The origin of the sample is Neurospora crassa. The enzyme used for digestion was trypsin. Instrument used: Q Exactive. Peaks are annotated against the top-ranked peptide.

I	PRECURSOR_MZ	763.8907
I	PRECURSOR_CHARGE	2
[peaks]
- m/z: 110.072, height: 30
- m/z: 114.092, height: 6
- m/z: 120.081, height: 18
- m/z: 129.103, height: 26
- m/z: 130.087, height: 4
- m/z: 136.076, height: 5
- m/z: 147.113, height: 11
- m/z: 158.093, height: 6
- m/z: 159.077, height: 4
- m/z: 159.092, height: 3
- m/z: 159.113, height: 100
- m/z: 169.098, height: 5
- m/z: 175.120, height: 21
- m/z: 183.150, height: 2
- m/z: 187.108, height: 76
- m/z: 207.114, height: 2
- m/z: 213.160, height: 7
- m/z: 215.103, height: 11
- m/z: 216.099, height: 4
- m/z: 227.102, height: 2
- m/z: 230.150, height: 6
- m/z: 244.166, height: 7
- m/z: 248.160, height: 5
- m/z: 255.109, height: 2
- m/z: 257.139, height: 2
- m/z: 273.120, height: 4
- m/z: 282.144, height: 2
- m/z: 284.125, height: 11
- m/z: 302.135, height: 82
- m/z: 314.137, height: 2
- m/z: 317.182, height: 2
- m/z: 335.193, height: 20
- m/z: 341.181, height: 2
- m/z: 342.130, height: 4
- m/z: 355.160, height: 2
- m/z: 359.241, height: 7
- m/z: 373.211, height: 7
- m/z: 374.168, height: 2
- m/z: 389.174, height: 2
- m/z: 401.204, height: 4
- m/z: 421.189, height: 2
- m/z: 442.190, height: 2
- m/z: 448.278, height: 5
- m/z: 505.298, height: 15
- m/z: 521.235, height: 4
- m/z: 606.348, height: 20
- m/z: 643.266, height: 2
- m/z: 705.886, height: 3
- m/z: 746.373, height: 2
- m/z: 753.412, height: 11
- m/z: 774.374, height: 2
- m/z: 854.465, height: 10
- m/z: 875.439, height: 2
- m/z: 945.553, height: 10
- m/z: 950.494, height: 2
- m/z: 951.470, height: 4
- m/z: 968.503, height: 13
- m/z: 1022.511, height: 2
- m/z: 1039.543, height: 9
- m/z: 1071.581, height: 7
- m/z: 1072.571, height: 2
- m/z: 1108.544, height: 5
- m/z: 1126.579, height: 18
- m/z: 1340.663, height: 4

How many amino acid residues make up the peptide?
15 residues long.

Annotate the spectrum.
147.113 → y1
248.160 → y2
335.193 → y3
448.278 → y4
505.298 → y5
606.348 → y6
753.412 → y7
854.465 → y8
968.503 → y9
1039.543 → y10
1126.579 → y11
1340.663 → y13
187.108 → b2
302.135 → b3
401.204 → b4
774.374 → b8
129.103 → y1-H2O
130.087 → y1-NH3
230.150 → y2-H2O
317.182 → y3-H2O
950.494 → y9-H2O
951.470 → y9-NH3
1022.511 → y10-NH3
169.098 → b2-H2O
284.125 → b3-H2O
159.113 → a2
373.211 → a4
746.373 → a8
159.077 → int SA
215.103 → int VD
216.099 → int NT
255.109 → int SAN-H2O
273.120 → int SAN
374.168 → int SANT
120.081 → immonium F

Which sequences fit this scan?
  SVDVSANTFTGLSTK: 99%

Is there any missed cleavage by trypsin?
No, none.